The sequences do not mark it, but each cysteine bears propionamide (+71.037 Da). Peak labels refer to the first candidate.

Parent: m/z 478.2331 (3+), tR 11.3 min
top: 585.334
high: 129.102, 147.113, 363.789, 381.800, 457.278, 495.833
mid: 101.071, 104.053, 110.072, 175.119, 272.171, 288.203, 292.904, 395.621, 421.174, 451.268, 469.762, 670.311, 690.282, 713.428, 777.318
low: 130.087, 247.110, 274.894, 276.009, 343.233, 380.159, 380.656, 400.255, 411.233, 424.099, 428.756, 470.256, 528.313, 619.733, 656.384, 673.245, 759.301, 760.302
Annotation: 147.113 y1 +K; 343.233 y3 +PV; 400.255 y4 +G; 457.278 y5 +G; 528.313 y6 +A; 585.334 y7 +G; 690.282 b6; 777.318 b7 +S; 129.102 y1-H2O; 130.087 y1-NH3; 759.301 b7-H2O; 380.159 b7-H2O²⁺; 104.053 imm M
Leading candidate: KMNDSNSAGAGGPVK [firm, 99%]
Modified residues: none
Formula: C57H97N19O22S
Calculated monoisotopic mass: 1431.6776 Da
Precursor mass error: -0.1 ppm
Matched intensity: 42%
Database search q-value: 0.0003
Taxon: Homo sapiens
Observed mass: 1431.677 Da

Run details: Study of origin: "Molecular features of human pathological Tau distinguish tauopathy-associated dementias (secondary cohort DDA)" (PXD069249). Species of origin: Homo sapiens. Sample conditions: material: brain tissue, Brodmann area 39; extract: sarkosyl-insoluble fraction; clinical group: corticobasal degeneration. Protease for the digest: trypsin. Instrument: Q Exactive HF; fragmentation: HCD.